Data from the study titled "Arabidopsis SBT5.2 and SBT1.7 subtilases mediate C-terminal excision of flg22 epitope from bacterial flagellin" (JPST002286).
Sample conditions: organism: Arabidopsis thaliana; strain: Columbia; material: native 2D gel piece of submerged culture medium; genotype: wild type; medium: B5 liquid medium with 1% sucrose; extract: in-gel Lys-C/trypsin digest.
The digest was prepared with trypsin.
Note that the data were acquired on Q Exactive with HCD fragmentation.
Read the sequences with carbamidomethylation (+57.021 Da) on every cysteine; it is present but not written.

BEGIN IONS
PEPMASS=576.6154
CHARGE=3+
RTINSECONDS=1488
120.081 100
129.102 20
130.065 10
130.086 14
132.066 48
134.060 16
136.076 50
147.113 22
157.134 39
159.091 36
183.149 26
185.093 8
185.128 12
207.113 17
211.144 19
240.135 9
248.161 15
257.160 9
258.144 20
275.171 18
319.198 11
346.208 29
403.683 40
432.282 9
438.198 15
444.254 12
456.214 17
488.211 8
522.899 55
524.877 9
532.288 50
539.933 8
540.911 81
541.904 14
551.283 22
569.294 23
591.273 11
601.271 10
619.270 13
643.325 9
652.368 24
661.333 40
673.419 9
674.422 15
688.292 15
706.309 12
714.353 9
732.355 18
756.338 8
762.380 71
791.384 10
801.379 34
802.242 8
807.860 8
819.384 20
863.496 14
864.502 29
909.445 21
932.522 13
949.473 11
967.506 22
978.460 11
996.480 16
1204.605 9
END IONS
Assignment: IPPSSSYSFTEWAQK [almost certain]
PTMs: none
Chemical formula: C80H114N18O25
Error: +2.4 ppm
Share of listed intensity explained: 52%
Bond coverage: 10 of 14
Residues whose order the peaks leave open: I1-P2, P3-S6
Peaks accounted for: 147.113 -> y1; 275.171 -> y2; 346.208 -> y3; 532.288 -> y4; 661.333 -> y5; 762.380 -> y6; 909.445 -> y7; 996.480 -> y8; 211.144 -> b2; 569.294 -> b6; 732.355 -> b7; 819.384 -> b8; 129.102 -> y1-H2O; 130.086 -> y1-NH3; 257.160 -> y2-H2O; 258.144 -> y2-NH3; 643.325 -> y5-H2O; 978.460 -> y8-H2O; 551.283 -> b6-H2O; 714.353 -> b7-H2O; 801.379 -> b8-H2O; 183.149 -> a2; 185.093 -> internal PS; 488.211 -> internal TEWA; 619.270 -> internal PPSSSY; 120.081 -> immonium F; 136.076 -> immonium Y; 159.091 -> immonium W